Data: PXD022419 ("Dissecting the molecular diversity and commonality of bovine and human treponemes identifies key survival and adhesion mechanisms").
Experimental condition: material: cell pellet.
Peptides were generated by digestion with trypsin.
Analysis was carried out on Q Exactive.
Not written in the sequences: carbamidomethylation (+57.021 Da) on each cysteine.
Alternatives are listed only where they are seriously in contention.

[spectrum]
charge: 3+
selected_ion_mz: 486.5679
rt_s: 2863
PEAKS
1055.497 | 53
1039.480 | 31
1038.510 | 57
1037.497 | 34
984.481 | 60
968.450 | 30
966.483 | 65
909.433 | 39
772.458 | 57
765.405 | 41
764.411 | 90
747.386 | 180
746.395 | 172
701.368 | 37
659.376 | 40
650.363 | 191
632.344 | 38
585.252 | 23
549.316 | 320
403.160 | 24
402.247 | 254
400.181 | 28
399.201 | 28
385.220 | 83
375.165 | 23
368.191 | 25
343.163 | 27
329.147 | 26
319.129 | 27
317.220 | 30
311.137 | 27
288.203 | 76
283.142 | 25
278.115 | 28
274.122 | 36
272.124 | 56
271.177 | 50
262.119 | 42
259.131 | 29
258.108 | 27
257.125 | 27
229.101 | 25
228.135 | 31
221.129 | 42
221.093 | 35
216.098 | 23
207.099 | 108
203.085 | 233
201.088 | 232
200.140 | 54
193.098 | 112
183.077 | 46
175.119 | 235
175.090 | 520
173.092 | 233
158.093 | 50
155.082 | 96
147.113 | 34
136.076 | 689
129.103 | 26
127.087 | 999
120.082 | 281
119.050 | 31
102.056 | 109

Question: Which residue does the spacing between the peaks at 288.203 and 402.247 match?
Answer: That is a gap of 114.044, so it matches asparagine (N) (residue mass 114.043).

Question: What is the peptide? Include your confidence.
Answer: AMAEAGYNTFNLR
Confidence: 99%

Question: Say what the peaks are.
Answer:
mz,ion
102.056,imm(E)
120.082,imm(F)
136.076,imm(Y)
158.093,y1-NH3
173.092,AE-CO internal
175.090,a2
175.119,y1
183.077,AE-H2O internal
193.098,GY-CO internal
200.140,NL-CO internal
201.088,AE internal
203.085,b2
216.098,NT internal
221.093,GY internal
228.135,NL internal
258.108,EAG internal
262.119,FN internal
271.177,y2-NH3
272.124,AEA internal
274.122,b3
278.115,YN internal
288.203,y2
329.147,AEAG internal
385.220,y3-NH3
402.247,y3
549.316,y4
650.363,y5
746.395,y6-H2O
747.386,y6-NH3
764.411,y6
966.483,y8-H2O
1038.510,y9-NH3

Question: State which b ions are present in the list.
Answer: b2 and b3.

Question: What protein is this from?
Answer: Tyrosine phenol-lyase (tpl, A0A0B7GY79, Treponema phagedenis), residues 33 to 45.